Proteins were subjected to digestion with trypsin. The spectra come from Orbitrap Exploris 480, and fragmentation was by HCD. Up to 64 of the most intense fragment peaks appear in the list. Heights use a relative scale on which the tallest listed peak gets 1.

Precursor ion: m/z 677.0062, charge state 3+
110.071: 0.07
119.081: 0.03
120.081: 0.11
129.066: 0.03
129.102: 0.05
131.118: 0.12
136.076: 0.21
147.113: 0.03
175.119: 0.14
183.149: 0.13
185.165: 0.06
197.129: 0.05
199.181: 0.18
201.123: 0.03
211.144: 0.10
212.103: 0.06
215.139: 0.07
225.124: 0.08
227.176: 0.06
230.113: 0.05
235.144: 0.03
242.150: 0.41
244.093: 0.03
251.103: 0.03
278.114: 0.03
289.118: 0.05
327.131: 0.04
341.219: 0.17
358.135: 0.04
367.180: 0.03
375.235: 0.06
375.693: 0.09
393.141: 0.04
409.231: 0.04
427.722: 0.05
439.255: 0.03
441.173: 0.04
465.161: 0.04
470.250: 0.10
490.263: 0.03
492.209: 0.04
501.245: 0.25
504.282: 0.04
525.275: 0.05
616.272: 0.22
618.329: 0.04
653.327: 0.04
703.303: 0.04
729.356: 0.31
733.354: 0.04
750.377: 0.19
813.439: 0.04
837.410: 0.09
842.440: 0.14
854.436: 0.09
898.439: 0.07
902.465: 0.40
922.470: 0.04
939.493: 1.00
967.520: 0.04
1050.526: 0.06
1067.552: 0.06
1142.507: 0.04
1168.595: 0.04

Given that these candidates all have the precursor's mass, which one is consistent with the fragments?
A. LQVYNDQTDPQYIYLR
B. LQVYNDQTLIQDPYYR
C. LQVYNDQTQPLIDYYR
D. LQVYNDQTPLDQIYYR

C fits best.

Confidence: 0.99
What each peak is: 175.119 (y1), 501.245 (y3), 616.272 (y4), 729.356 (y5), 842.440 (y6), 939.493 (y7), 470.250 (y7++), 1067.552 (y8), 1168.595 (y9), 242.150 (b2), 341.219 (b3), 504.282 (b4), 618.329 (b5), 733.354 (b6), 922.470 (y7-NH3), 1050.526 (y8-NH3), 525.275 (y8-H2O++), 225.124 (b2-NH3), 183.149 (internal-PL-CO), 199.181 (internal-LI-CO), 211.144 (internal-PL), 212.103 (internal-QT-H2O), 227.176 (internal-LI), 230.113 (internal-QT), 244.093 (internal-DQ), 278.114 (internal-YN), 358.135 (internal-NDQ), 393.141 (internal-YND), 439.255 (internal-PLID), 492.209 (internal-VYND), 136.076 (imm. Y)